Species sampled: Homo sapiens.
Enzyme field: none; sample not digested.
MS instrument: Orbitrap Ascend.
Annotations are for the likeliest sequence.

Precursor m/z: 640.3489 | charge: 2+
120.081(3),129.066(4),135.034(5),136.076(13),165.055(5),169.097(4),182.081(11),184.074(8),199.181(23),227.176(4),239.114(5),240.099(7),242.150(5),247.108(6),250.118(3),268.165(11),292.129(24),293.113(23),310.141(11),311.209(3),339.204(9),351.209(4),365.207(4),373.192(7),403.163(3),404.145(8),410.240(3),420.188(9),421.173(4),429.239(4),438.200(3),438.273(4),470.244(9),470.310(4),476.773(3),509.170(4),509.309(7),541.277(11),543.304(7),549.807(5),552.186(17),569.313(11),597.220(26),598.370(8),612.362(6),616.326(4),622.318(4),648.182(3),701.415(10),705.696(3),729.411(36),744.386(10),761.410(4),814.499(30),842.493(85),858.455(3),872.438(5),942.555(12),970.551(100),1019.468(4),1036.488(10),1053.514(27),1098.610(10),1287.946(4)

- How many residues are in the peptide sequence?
  10 residues long.

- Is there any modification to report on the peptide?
  No, none.

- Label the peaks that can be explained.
  - y1 +Y, 182.081
- y2 +Q, 310.141
- y3 +Q, 438.200
- y8, 1053.514
- b2 +LI, 227.176
- b4 +SR, 470.310
- b5 +Q, 598.370
- b6 +M, 729.411
- b6²⁺, 365.207
- b7 +I, 842.493
- b8 +Q, 970.551
- b9 +Q, 1098.610
- b9²⁺, 549.807
- y2-H2O, 292.129
- y2-NH3, 293.113
- y3-H2O, 420.188
- y3-NH3, 421.173
- y8-NH3, 1036.488
- b8-H2O²⁺, 476.773
- a2, 199.181
- a6, 701.415
- a7, 814.499
- a8, 942.555
- int(IQ), 242.150
- int(QMI), 373.192
- imm Y, 136.076

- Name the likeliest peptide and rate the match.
  LISRQMIQQY
P(correct): 99%
Alternative assignments: n/a

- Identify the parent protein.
  Chromodomain-helicase-DNA-binding protein 9 (CHD9, Q3L8U1), residues 942 to 951.

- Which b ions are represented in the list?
  b2, b4, b5, b6, b7, b8 and b9.